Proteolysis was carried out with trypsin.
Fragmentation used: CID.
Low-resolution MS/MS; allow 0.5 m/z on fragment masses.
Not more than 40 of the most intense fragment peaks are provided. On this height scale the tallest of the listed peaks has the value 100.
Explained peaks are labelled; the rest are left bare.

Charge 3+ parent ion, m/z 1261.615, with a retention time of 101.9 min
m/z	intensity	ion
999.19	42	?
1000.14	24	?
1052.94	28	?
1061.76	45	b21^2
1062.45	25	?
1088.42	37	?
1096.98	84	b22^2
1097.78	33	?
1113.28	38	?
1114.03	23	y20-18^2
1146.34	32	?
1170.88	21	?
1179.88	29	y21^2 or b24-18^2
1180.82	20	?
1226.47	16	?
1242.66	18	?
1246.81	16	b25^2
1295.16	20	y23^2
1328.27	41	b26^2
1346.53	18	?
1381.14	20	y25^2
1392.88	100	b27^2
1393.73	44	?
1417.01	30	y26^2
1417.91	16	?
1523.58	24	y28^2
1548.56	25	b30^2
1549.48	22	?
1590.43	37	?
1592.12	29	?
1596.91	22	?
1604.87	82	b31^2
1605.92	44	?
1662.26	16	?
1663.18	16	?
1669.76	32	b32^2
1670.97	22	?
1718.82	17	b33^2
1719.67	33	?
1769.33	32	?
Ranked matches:
1. DLPNGGLANVAATVMNLHGFEAPSDYEPTLIEVVDN, 0.90
Modified residues: none
Molecular formula: C166H256N42O57S
Bonds covered: 13 of 35
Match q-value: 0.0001
Neutral mass: 3781.823 Da